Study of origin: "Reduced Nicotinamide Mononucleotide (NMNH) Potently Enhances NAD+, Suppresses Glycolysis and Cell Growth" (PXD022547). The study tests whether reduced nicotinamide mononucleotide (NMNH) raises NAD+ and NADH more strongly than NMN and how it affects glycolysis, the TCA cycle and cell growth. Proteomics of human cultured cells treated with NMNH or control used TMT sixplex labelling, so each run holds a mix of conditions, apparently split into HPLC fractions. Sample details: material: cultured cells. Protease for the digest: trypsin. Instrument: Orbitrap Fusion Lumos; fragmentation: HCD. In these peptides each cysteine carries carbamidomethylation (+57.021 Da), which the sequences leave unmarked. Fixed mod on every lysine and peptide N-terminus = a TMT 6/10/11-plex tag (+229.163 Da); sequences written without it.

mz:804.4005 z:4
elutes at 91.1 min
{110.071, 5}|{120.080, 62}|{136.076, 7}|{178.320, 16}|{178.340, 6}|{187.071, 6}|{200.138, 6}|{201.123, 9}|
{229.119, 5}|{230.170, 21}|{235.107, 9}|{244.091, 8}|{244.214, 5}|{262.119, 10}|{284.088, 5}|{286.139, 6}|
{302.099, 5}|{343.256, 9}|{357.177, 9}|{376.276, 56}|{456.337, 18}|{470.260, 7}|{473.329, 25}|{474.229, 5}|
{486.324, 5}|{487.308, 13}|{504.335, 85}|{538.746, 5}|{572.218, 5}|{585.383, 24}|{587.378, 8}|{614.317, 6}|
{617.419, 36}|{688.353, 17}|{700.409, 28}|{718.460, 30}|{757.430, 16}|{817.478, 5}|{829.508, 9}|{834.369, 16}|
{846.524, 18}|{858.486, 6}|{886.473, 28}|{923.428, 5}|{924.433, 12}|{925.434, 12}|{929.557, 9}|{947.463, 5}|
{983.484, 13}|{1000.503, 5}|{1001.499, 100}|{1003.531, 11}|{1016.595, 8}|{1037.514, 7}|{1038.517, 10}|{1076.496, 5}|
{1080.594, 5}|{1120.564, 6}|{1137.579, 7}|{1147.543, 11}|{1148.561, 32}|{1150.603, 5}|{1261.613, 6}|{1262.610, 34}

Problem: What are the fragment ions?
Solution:
- 376.28: y1 +K
- 504.34: y2 +Q
- 617.42: y3 +I
- 718.46: y4 +T
- 846.52: y5 +Q
- 1080.59: y7 +SM(+15.99)
- 343.26: b1 +L
- 456.34: b2 +L
- 585.38: b3 +E
- 700.41: b4 +D
- 757.43: b5 +G
- 886.47: b6 +E
- 1001.50: b7 +D
- 1148.56: b8 +F
- 1262.61: b9 +N
- 486.32: y2-H2O
- 487.31: y2-NH3
- 929.56: y6-CH4SO
- 1016.60: y7-CH4SO
- 983.48: b7-H2O
- 187.07: int(GE)
- 201.12: int(LD-CO)
- 229.12: int(LD)
- 244.09: int(GDA)
- 262.12: int(FN)
- 284.09: int(EDG-H2O)
- 286.14: int(LGD)
- 302.10: int(EDG)
- 357.18: int(LGDA)
- 120.08: imm F
- 230.17: cleaved tag

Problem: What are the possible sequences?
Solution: LLEDGEDFNLGDALDSSNSM(+15.99)QTIQK (0.99)

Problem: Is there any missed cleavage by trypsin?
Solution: None were missed.